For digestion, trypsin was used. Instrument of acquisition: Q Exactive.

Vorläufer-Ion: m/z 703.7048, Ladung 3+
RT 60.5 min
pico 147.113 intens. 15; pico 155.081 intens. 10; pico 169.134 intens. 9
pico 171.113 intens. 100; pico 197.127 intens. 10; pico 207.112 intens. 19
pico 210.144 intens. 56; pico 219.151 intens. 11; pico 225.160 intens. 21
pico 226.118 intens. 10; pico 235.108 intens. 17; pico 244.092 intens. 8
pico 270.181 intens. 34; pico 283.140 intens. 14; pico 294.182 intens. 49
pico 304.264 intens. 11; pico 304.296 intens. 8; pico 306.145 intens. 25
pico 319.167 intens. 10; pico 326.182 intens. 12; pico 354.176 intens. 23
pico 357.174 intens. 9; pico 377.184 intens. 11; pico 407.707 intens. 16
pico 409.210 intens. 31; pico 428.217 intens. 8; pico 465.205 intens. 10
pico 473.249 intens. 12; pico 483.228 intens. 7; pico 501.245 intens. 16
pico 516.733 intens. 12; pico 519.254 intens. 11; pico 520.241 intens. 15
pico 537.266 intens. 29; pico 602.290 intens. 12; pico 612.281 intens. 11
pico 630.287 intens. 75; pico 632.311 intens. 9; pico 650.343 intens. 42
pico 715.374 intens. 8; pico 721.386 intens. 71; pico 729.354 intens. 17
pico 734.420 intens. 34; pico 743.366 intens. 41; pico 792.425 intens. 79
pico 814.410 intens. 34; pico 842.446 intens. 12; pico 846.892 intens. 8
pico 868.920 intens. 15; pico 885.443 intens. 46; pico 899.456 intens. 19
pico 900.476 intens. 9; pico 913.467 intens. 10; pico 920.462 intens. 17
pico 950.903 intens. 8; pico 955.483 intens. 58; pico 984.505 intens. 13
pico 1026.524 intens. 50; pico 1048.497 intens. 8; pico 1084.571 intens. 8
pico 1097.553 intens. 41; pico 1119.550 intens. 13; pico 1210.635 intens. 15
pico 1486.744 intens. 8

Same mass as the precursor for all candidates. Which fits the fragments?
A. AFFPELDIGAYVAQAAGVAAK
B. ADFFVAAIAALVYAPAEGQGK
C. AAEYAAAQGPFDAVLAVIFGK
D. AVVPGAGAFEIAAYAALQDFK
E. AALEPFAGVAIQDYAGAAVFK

Pick D, AVVPGAGAFEIAAYAALQDFK. Number of matched b and y ions: 2 for A, 2 for B, 1 for C, 16 for D and 3 for E.

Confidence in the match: 99%
Annotation: y1 +K at 147.113 | y2 +F at 294.182 | y3 +D at 409.210 | y4 +Q at 537.266 | y5 +L at 650.343 | y6 +A at 721.386 | y7 +A at 792.425 | y8 +Y at 955.483 | y9 +A at 1026.524 | y10 +A at 1097.553 | y11 +I at 1210.635 | y13 +FE at 1486.744 | y18^2+ at 920.462 | b2 +AV at 171.113 | b3 +V at 270.181 | b10 at 899.456 | y4-H2O at 519.254 | y4-NH3 at 520.241 | PG internal at 155.081 | VP-CO internal at 169.134 | VP internal at 197.127 | AY-CO internal at 207.112 | PGA internal at 226.118 | AY internal at 235.108 | QD internal at 244.092 | PGAG internal at 283.140 | AAY internal at 306.145 | PGAGA internal at 354.176 | LQD internal at 357.174 | AAYA internal at 377.184 | PGAGAF internal at 501.245